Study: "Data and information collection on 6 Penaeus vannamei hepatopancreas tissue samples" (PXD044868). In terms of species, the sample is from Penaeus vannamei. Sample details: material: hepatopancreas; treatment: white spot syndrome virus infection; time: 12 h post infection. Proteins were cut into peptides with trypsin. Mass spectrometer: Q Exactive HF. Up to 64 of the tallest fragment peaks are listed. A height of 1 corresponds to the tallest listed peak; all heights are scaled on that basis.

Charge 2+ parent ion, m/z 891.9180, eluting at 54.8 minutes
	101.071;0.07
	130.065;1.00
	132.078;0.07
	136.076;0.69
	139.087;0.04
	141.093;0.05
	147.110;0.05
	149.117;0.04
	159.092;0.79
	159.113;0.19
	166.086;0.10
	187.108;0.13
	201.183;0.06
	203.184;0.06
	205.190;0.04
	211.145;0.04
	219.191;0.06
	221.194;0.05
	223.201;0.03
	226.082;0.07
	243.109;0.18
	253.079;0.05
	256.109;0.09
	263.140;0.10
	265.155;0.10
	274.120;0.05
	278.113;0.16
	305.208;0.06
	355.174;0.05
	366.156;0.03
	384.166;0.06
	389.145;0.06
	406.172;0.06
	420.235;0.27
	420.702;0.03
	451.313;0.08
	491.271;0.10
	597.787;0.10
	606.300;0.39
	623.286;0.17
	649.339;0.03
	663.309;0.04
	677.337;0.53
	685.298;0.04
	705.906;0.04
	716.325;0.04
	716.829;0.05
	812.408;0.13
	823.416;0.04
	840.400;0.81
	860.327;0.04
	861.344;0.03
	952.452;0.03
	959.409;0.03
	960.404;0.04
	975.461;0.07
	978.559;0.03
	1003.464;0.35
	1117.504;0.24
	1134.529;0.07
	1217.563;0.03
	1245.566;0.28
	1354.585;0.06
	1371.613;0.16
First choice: (+304.21)-DADAYYNQWSVF
Match probability: 0.99
Close rivals: none close
Modified residues: an iTRAQ 8-plex tag on the N-terminus | Theoretical neutral mass: 1781.8204 Da | Precursor error: +0.6 ppm | Matched intensity: 62% | Cleavages seen: 10 of 11 | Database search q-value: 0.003 | Measured neutral mass: 1781.821 Da | Residues the ladder does not order: W9-S10
Peak assignments: {"imm Q": 101.071, "imm Y": 136.076, "imm W": 159.092, "internal SV-CO": 159.113, "y1+": 166.086, "internal SV": 187.108, "internal NQ": 243.109, "y2+": 265.155, "internal YN": 278.113, "internal YNQ": 406.172, "b1+": 420.235, "b2+": 491.271, "b3+": 606.300, "a4+": 649.339, "b4+": 677.337, "a5+": 812.408, "b5+": 840.400, "b6+": 1003.464, "b7+": 1117.504, "a8+": 1217.563, "b8+": 1245.566}